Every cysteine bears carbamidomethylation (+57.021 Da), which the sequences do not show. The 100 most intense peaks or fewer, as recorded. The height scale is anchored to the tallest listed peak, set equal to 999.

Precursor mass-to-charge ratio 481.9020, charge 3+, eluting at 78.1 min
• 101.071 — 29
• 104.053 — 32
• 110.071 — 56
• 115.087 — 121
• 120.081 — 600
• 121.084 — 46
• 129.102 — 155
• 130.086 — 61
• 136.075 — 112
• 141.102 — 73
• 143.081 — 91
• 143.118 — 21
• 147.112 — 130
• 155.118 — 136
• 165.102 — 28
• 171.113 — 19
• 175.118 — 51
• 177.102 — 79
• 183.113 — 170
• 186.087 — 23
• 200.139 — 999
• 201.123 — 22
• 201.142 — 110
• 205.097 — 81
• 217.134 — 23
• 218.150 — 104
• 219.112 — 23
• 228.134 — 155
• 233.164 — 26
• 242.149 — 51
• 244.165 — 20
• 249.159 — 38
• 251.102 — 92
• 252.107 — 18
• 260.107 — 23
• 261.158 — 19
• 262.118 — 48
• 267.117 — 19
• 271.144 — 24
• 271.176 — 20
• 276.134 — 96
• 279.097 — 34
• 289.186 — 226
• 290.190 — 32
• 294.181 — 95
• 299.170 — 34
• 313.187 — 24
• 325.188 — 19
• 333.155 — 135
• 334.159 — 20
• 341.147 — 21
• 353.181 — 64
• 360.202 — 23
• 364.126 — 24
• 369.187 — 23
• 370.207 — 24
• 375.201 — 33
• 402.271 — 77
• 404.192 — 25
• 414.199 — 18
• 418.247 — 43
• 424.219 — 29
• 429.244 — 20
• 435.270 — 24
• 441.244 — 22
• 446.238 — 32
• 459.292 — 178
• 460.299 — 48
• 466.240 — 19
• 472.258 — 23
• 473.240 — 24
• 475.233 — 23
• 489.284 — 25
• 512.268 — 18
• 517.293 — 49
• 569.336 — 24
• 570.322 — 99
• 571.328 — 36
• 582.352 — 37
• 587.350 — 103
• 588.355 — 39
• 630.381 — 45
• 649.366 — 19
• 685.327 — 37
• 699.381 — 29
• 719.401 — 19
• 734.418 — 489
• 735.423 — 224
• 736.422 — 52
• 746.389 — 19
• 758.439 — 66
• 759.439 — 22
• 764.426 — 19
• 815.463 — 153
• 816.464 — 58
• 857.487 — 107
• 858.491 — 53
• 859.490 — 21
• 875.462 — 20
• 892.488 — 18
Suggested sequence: AADYMQNLKDFK (99%)
Modifications: none
Molecular formula: C64H98N16O20S
Theoretical neutral mass: 1442.6864 Da
Precursor error: -1.5 ppm
Backbone bonds with an ion: 6 of 11
Source protein: Glutathione transferase (DPMN_194557, A0A9D3Y6D8)
Location: 204-215
Precursor neutral mass: 1442.684 Da
Peaks accounted for: 147.11 y1, 294.18 y2, 764.43 y6, 892.49 y7, 512.27 y8^2, 143.08 b2, 129.10 y1-H2O, 130.09 y1-NH3, 875.46 y7-NH3, 115.09 a2, 101.07 imm. Q, 104.05 imm. M, 120.08 imm. F, 136.08 imm. Y, 121.08 imm. F isotope

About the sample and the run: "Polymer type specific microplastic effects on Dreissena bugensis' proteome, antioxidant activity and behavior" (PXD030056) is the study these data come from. Taxonomy: Dreissena rostriformis bugensis. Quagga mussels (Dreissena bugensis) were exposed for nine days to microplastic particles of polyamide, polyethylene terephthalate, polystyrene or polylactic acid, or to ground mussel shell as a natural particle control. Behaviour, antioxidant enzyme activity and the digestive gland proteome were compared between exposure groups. Peptides were generated by digestion with trypsin. MS/MS acquired on Q Exactive HF-X.